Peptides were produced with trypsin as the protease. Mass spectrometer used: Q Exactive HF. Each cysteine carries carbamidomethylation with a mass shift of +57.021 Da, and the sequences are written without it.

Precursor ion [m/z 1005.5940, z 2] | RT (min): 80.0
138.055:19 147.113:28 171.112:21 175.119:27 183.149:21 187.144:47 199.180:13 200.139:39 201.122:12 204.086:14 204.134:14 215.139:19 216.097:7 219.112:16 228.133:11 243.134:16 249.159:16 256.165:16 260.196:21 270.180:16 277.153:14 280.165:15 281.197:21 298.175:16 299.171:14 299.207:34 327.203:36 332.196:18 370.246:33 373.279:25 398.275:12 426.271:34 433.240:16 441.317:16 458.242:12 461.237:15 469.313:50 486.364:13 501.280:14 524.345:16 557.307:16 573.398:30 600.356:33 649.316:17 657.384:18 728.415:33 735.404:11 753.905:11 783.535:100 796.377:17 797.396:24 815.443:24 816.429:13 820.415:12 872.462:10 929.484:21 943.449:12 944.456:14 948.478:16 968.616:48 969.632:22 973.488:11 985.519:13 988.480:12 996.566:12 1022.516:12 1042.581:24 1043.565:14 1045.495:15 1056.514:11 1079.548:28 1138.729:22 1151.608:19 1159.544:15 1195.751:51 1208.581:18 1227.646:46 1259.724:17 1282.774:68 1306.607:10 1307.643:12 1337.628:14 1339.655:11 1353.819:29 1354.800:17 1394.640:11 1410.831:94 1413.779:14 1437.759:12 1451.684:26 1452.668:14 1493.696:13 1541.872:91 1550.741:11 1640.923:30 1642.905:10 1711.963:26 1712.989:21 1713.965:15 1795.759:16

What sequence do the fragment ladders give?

The precursor ion (m/z 1005.5940, charge 2+) has a neutral mass of 2009.173 Da.

y series | from C-terminus | start H2O + H+ (19.018):
y1 147.113: +128.095 = K
y2 260.196: +113.083 = L/I
y3 373.279: +113.083 = L/I
y4 486.364: +113.085 = L/I
y5 573.398: +87.034 = S
y7 783.535: +210.137 = perhaps L/I + P (order unknown)
y9 968.616: +185.081 = perhaps A + N, or G + Q (order unknown)
y11 1138.729: +170.113 = perhaps A + V, or G + L/I (order unknown)
y12 1195.751: +57.022 = G
y13 1282.774: +87.023 = S
y14 1353.819: +71.045 = A
y15 1410.831: +57.012 = G
y16 1541.872: +131.041 = M
y17 1640.923: +99.051 = V
y18 1711.963: +71.040 = A
The gap from the last y ion to the whole peptide (MH+) is 298.22, which corresponds to an unread stretch

b series (read from the N-terminus; start 1.007, a proton):
b2 200.139: +199.132 = perhaps A + K (order unknown)
b3 299.207: +99.068 = V
b4 370.246: +71.039 = A
b5 469.313: +99.067 = V
b6 600.356: +131.043 = M
b7 657.384: +57.028 = G
b8 728.415: +71.031 = A
b9 815.443: +87.028 = S
b10 872.462: +57.019 = G
b11 929.484: +57.022 = G
b12 1042.581: +113.097 = L/I
b14 1227.646: +185.065 = perhaps A + N, or G + Q (order unknown)

These singly charged ions give only part of the sequence: [199.132 Da]VAVMGASGGL[185.065 Da][210.137 Da]SLLLK. L is written for L/I.

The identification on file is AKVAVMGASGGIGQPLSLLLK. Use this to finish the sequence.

AK accounts for the 199.132 gap (calc. 199.132).
GQ accounts for the 185.065 gap (calc. 185.080).
PL accounts for the 210.137 gap (calc. 210.137).
The peptide's calculated mass is 2009.171 Da.

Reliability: 0.99
Assigned peaks:
783.535 → y7
1410.831 → y15
1541.872 → y16
1282.774 → y13
1195.751 → y12
469.313 → b5
968.616 → y9
1227.646 → b14
200.139 → b2
299.207 → b3
600.356 → b6
728.415 → b8
370.246 → b4
1640.923 → y17
573.398 → y5
1353.819 → y14
147.113 → y1
1711.963 → y18
373.279 → y3
815.443 → b9
1042.581 → b12
1138.729 → y11
260.196 → y2
929.484 → b11
171.112 → VA internal
281.197 → b3-H2O
657.384 → b7
298.175 → PLS internal
441.317 → a5
524.345 → PLSLL internal
270.180 → VAV internal
280.165 → PLS-H2O internal
299.171 → IGQ internal
486.364 → y4
201.122 → LS internal
398.275 → KVAV internal
228.133 → GGI internal
753.905 → b17-H2O 2+
872.462 → b10
216.097 → GAS internal